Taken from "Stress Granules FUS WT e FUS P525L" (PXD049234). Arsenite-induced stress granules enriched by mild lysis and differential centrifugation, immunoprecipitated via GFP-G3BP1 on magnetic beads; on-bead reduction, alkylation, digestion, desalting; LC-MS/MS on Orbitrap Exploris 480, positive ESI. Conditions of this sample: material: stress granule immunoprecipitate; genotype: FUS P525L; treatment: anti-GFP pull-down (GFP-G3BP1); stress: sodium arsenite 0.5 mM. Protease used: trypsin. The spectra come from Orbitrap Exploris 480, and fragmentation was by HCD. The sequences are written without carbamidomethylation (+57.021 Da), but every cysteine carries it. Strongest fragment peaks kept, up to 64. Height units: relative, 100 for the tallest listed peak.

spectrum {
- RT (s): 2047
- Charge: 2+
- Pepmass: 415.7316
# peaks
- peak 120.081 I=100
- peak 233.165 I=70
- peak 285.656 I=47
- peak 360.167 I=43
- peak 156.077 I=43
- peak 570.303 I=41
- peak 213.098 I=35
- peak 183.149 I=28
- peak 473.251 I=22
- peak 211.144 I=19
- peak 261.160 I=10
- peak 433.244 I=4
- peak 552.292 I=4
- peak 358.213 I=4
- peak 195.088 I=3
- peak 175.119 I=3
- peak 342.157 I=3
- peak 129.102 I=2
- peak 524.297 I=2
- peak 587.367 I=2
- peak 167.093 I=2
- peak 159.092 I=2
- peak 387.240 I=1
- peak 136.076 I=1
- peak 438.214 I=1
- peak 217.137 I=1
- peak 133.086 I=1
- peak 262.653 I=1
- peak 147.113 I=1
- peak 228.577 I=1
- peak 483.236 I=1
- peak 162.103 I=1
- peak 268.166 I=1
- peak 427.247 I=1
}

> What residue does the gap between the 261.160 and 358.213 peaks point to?
The gap equals 97.053 and corresponds to proline (P), which has a residue mass of 97.053.

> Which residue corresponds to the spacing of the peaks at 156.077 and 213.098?
Difference 57.021, in line with glycine (G) (residue mass 57.021).

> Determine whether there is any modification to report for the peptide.
No, none.

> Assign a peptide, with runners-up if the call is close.
FLPLFGH [high, 98%]

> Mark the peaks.
120.081 imm. F
156.077 y1
183.149 int. LP-CO
195.088 y2-H2O
211.144 int. LP
213.098 y2
233.165 a2
261.160 b2
285.656 y5²⁺
342.157 y3-H2O
358.213 b3
360.167 y3
473.251 y4
570.303 y5